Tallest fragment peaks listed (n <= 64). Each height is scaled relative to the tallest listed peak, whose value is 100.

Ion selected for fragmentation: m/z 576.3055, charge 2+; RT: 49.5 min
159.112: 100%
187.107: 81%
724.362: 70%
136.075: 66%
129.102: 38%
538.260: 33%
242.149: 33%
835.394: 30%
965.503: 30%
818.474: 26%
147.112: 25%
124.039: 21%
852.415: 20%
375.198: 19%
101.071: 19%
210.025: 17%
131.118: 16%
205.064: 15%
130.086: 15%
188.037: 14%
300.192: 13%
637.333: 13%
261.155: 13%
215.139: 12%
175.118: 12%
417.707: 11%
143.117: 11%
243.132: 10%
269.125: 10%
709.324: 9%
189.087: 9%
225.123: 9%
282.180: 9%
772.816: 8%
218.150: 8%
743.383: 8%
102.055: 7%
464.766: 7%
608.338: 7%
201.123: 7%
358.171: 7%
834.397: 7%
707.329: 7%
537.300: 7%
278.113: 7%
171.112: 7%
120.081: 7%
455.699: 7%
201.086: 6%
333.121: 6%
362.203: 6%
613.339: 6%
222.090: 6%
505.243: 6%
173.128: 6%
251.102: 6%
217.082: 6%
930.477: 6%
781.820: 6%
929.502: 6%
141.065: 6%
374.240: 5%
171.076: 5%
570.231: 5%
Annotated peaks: 159.11 -> a2+ | 187.11 -> b2+ | 724.36 -> y6+ | 136.08 -> Y immonium | 129.10 -> y1-H2O+ | 538.26 -> y4+ | 242.15 -> internal-LQ | 835.39 -> y7-NH3+ | 965.50 -> y8+ | 147.11 -> y1+ | 852.42 -> y7+ | 375.20 -> y3+ | 101.07 -> Q immonium | 130.09 -> y1-NH3+ | 300.19 -> b3+ | 637.33 -> y5+ | 261.16 -> y2+ | 417.71 -> y7-H2O++ | 282.18 -> b3-H2O+ | 358.17 -> y3-NH3+ | 707.33 -> y6-NH3+ | 278.11 -> internal-YN
Candidates:
1) SVLQSVYNNK	99%
Molecular formula: C50H82N14O17
Calculated mass: 1150.5982 Da
Precursor mass error: -1.6 ppm
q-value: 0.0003
Neutral mass: 1150.596 Da
Residues the ladder does not order: S1-V2

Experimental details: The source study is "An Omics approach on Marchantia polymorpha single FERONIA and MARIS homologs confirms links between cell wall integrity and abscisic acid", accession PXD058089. The sample comes from Marchantia polymorpha. The study compares Marchantia polymorpha knock-down mutants of the FERONIA homolog (Mpfer-1) and the MARIS homolog (Mpmri-1) with wild-type Tak-1 and Tak-2 by transcriptomics and proteomics. It asks how these cell wall integrity components regulate defense and abscisic acid responses. The sample: run type: fraction series; material: thallus with rhizoids; pooled conditions: Tak-1, Tak-2, Mpfer-1, Mpmri-1; extract: strong cation exchange fractionation; fraction: SCX fraction 6. Proteolysis: trypsin. Acquisition details: instrument Q Exactive Plus, fragmentation HCD.